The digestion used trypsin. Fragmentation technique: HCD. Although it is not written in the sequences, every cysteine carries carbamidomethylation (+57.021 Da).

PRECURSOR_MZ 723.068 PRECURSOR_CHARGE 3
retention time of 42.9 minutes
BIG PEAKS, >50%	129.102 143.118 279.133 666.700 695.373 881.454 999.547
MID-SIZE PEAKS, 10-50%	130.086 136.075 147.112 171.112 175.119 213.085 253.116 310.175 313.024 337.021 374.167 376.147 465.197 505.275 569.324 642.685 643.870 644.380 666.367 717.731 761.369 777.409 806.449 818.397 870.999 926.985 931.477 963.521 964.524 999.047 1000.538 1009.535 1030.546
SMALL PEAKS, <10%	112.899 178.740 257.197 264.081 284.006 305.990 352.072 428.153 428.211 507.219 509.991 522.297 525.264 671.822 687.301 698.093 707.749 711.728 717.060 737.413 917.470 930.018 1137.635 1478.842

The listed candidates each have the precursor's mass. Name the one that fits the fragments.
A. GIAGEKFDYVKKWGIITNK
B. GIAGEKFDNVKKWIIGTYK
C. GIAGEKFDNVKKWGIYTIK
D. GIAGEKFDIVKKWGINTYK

Candidate D.

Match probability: 99%
Peak identities: 129.10 [y1-18], 130.09 [y1-17], 136.08 [Y immonium], 143.12 [a2], 147.11 [y1], 171.11 [b2], 257.20 [KK internal], 310.18 [y2], 428.21 [b5], 505.28 [y8(2+)], 525.26 [y4], 569.32 [y9(2+)], 642.69 [y16(3+)], 643.87 [b12(2+)], 666.37 [y17(3+)], 666.70 [y17(3+) iso1], 695.37 [y6], 717.06 [p-18(3+)], 806.45 [y13(2+)], 818.40 [b8], 881.45 [y7], 931.48 [b9], 963.52 [y16(2+)], 999.05 [y17(2+)], 1009.54 [y8], 1030.55 [b10], 1137.64 [y9]